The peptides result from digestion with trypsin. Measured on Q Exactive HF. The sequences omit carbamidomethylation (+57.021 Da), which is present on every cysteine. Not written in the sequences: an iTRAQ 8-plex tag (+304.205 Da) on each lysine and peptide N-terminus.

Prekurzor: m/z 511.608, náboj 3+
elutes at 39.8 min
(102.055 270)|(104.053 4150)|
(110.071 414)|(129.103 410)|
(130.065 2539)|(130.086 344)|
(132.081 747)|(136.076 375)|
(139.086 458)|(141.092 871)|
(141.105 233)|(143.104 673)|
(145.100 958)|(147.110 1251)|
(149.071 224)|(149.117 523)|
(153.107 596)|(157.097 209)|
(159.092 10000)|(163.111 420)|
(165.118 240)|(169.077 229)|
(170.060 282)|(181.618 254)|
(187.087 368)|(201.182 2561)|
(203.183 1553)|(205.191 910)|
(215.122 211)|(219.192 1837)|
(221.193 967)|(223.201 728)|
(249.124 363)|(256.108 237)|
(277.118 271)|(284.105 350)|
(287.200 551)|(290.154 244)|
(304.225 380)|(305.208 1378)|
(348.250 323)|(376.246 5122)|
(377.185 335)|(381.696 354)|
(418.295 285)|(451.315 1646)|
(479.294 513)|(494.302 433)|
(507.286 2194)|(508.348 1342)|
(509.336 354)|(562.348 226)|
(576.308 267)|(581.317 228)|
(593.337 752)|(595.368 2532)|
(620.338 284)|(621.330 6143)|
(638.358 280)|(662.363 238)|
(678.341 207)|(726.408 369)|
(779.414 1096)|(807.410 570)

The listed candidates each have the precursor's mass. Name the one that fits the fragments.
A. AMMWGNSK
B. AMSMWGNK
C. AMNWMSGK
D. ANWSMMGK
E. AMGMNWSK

C
Matches (b and y ions) = 3 for A, 3 for B, 7 for C, 3 for D and 3 for E.

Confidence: secure, 99%
What each peak is:
104.05	M immonium
159.09	W immonium
348.25	a1
376.25	b1
451.32	y1
479.29	a2
507.29	b2
593.34	a3
595.37	y3
621.33	b3
726.41	y4
779.41	a4
807.41	b4